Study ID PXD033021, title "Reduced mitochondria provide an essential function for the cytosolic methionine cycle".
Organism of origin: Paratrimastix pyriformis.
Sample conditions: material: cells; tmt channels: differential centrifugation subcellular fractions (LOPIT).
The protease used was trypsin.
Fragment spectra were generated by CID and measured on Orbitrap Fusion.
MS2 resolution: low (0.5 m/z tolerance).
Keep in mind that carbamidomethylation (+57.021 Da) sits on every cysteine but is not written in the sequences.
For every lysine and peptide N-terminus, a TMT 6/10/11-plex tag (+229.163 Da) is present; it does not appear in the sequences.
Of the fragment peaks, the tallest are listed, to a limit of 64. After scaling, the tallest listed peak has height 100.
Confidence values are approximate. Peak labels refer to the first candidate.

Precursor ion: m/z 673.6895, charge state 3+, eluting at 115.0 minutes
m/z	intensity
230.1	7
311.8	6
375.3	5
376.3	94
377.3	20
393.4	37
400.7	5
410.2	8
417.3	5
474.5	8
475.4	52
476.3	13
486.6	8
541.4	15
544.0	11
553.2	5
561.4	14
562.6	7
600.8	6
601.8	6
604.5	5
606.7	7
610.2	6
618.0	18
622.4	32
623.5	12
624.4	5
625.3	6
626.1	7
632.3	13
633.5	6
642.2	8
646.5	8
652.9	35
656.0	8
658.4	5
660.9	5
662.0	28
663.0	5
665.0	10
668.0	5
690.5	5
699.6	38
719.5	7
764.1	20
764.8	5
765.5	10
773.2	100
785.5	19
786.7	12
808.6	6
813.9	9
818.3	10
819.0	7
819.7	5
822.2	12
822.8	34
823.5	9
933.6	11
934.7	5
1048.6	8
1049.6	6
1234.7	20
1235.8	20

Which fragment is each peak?
- 376.3: y1
- 475.4: y2
- 622.4: y3
- 311.8: y3^2
- 785.5: y4
- 393.4: y4^2
- 544.0: y7^2
- 822.2: y13^2
- 561.4: b3
- 632.3: b4
- 719.5: b5
- 933.6: b7
- 1048.6: b8
- 553.2: b9^2
- 1234.7: b10
- 618.0: b10^2
- 699.6: b11^2
- 773.2: b12^2
- 822.8: b13^2
- 690.5: b11-18^2
- 764.1: b12-18^2
- 476.3: y2 M+1
- 623.5: y3 M+1
- 633.5: b4 M+1
- 934.7: b7 M+1
- 1049.6: b8 M+1

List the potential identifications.
FAIASVDDGEYM(+15.99)VK
Posterior probability: 99%

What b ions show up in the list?
b3, b4, b5, b7, b8, b9, b10, b11, b12 and b13.

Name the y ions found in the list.
y1, y2, y3, y4, y7 and y13.

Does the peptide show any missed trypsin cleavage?
No missed cleavages.